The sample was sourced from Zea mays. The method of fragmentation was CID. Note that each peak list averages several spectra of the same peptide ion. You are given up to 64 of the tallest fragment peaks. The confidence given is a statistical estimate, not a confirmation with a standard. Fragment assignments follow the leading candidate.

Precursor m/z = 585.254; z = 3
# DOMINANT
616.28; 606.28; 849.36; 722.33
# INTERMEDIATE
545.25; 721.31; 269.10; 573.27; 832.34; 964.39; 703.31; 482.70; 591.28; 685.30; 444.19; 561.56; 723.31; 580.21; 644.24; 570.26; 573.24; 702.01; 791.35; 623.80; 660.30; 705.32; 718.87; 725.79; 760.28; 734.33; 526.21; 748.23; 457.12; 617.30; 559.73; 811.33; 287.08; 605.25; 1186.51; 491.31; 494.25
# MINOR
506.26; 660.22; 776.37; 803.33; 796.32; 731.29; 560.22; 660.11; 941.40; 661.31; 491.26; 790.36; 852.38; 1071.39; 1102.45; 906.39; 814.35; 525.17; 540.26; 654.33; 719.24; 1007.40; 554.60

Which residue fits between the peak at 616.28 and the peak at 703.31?
The difference is 87.03, which corresponds to serine (S), residue mass 87.03.

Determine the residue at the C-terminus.
Lysine (K).

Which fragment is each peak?
b5 616.28; y5 606.28; y7 849.36; b4 545.25; y6 721.31; b2 269.10; y7-NH3 832.34; y8 964.39; b6 703.31; y8^2 482.70; b6-H2O 685.30; b8-H2O^2 444.19; y13-H2O^2 734.33; y9^2 526.21; b5 13C 617.30; y11^2 605.25; y4 491.26

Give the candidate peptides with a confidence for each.
HMIYASSDQDDWGTK
Probability correct: 0.99

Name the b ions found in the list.
b2, b4, b5 and b6.

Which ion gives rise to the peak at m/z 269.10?
At m/z 269.10 the ion is b2, which denotes the first 2 residues (HM), charge 1+.

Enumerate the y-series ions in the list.
y4, y5, y6, y7, y8, y9 and y11.